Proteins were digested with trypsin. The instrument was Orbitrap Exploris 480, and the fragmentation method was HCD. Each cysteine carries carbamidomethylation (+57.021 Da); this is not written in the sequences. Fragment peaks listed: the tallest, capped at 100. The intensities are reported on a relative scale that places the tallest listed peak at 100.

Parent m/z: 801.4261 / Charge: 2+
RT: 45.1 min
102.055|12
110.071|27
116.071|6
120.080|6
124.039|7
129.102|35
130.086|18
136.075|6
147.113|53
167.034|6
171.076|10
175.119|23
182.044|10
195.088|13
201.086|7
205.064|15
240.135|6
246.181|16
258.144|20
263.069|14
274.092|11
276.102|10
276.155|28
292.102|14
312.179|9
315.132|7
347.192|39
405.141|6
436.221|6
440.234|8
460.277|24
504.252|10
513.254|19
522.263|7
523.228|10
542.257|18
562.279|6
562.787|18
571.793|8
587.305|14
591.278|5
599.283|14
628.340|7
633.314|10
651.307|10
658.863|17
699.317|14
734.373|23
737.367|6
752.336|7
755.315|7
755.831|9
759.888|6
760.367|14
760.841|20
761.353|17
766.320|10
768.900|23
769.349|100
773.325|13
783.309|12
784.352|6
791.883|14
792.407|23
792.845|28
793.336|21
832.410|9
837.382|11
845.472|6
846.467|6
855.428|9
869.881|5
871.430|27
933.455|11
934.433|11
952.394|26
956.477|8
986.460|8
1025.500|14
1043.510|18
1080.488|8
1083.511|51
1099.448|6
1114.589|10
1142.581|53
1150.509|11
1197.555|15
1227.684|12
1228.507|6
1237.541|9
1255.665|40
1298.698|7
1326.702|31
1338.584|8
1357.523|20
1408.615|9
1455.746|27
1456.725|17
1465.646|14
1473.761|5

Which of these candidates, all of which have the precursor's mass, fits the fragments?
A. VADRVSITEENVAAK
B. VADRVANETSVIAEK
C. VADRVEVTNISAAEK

Candidate B, VADRVANETSVIAEK.

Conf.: secure
Labelled peaks: 102.06 is imm. E | 129.10 is y1-H2O | 130.09 is y1-NH3 | 147.11 is y1 | 258.14 is a3 | 276.16 is y2 | 315.13 is internal ANE | 347.19 is y3 | 460.28 is y4 | 513.25 is b10-H2O^2 | 522.26 is b10^2 | 562.79 is b11-H2O^2 | 571.79 is b11^2 | 628.34 is b12^2 | 658.86 is y12^2 | 855.43 is b8 | 956.48 is b9 | 1025.50 is b10-H2O | 1043.51 is b10 | 1114.59 is a11 | 1142.58 is b11 | 1255.67 is b12 | 1298.70 is y12-H2O | 1326.70 is b13 | 1455.75 is b14
Apparently also in the isolation window: GM(+15.99)AENPDHFFQHR (2+), giving 175.12 is y1 | 205.06 is b2 | 276.10 is b3 | 312.18 is y2 | 405.14 is b4 | 440.23 is y3 | 587.31 is y4 | 734.37 is y5 | 871.43 is y6 | 986.46 is y7 | 1083.51 is y8 | 1197.56 is y9